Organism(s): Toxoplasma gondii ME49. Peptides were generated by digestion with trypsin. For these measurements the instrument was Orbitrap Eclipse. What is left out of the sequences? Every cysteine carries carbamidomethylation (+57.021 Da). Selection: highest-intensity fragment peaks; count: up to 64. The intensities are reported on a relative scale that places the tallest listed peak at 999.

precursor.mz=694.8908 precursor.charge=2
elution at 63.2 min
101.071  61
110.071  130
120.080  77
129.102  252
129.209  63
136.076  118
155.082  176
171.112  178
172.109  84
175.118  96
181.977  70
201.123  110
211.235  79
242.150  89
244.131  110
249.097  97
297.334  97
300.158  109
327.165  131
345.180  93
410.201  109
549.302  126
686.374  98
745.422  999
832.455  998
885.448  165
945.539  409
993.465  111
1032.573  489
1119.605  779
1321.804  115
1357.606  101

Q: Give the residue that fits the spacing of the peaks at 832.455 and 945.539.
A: The spacing comes out at 113.084. That corresponds to leucine or isoleucine (L/I), residue mass 113.084.

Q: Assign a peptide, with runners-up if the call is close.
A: LGVSSLSPVVSSTR
Conf.: very strong

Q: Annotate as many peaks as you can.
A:
y1 +R 175.12
y5 549.30
y7 +PV 745.42
y8 +S 832.46
y9 +L 945.54
y10 +S 1032.57
y11 +S 1119.61
b2 +LG 171.11
parent-NH3²⁺ 686.37
int. SL 201.12
int. GVS 244.13

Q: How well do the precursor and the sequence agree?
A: theoretical_mz=694.8908; error=0.0 ppm.

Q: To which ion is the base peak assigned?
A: m/z 745.422 = y7; the last 7 residues (PVVSSTR), charge 1+.